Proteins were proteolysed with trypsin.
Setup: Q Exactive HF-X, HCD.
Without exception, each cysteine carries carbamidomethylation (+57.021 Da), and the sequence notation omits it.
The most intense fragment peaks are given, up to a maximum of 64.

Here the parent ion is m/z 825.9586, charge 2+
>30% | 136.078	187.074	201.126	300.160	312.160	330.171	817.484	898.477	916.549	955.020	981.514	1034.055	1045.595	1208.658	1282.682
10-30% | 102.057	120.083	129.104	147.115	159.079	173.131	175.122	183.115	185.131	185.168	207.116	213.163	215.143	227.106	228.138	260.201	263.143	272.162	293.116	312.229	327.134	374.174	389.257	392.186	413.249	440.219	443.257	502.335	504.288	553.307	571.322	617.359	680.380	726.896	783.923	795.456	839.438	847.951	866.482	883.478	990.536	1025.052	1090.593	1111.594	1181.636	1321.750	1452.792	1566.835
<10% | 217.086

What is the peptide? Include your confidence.
LSELYEVSLDELIK (firm, 99%)

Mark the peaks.
b3: 330.171
b3-18: 312.160
y10: 1208.658
y7: 817.484
y9: 1045.595
y8: 916.549
b2: 201.126
imm Y: 136.078
b2-18: 183.115
b4: 443.257
a2: 173.131
y1: 147.115
y11: 1321.750
imm E: 102.057
y2: 260.201
y5: 617.359
internal YEV: 392.186
y4: 502.335
internal YEV-18: 374.174
y1-18: 129.104

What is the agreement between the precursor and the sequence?
From the calculated m/z, 825.9455, an error of +15.9 ppm follows.